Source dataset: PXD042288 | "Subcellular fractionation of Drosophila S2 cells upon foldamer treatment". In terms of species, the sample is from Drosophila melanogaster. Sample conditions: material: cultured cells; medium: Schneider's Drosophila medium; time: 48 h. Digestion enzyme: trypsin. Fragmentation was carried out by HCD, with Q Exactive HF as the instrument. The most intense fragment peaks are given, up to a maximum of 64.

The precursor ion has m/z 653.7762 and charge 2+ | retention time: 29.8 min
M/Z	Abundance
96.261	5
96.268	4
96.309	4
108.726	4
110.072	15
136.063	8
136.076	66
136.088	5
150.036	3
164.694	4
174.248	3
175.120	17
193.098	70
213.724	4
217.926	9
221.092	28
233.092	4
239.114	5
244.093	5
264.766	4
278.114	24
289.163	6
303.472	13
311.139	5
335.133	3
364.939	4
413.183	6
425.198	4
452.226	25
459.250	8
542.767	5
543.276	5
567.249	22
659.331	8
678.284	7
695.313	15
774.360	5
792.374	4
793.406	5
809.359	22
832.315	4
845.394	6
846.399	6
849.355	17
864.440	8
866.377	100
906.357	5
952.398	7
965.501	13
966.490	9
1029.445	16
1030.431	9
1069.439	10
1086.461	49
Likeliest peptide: GYGYGNQDYNR [99%]
Chemical formula: C56H75N17O20
Intensity explained: 70%
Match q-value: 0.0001
Precursor neutral mass: 1305.538 Da
Peak annotations: y7 = 866.377 | a2 = 193.098 | immonium Y = 136.076 | y9 = 1086.461 | b2 = 221.092 | y3 = 452.226 | b3 = 278.114 | y6 = 809.359 | y4 = 567.249 | y1 = 175.120 | y7-NH3 = 849.355 | y8 = 1029.445 | y5 = 695.313 | y9-NH3 = 1069.439 | y5-NH3 = 678.284 | y2 = 289.163 | int QD = 244.093 | int YGN = 335.133